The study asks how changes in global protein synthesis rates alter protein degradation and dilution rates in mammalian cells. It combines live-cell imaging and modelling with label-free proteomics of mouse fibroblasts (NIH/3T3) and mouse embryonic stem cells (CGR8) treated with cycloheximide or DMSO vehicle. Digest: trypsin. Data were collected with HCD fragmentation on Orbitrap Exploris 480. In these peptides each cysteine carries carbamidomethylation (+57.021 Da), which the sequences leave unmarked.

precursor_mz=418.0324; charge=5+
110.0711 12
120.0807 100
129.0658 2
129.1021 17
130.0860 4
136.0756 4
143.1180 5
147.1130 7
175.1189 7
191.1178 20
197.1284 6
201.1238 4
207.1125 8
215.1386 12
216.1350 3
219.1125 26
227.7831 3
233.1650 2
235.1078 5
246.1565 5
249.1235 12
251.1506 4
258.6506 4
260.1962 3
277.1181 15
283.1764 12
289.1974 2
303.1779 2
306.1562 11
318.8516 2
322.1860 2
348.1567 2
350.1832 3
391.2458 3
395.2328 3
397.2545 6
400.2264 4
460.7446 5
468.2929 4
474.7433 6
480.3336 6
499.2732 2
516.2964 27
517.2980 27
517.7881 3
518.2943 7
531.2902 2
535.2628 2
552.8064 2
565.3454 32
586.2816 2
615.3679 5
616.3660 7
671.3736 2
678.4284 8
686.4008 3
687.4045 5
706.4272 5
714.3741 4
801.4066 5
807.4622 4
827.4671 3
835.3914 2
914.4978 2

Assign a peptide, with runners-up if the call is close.
FSKN(+0.98)GKDLGLAFEIPAHIK
Confidence: fairly confident, 90%

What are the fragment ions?
120.08 -> imm F; 565.35 -> y5; 219.11 -> AF internal; 191.12 -> AF-CO internal; 129.10 -> y1-H2O; 277.12 -> FE internal; 110.07 -> imm H; 249.12 -> FE-CO internal; 283.18 -> y5++; 306.16 -> PAH internal; 678.43 -> y6; 207.11 -> a2; 147.11 -> y1; 397.25 -> y3; 474.74 -> b9++; 235.11 -> b2; 801.41 -> b15-NH3++; 130.09 -> y1-NH3; 251.15 -> HI internal; 468.29 -> y4; 216.14 -> SK internal; 260.20 -> y2; 395.23 -> y7-H2O++; 322.19 -> AHI internal; 348.16 -> AFE internal; 531.29 -> b10++; 318.85 -> y8+++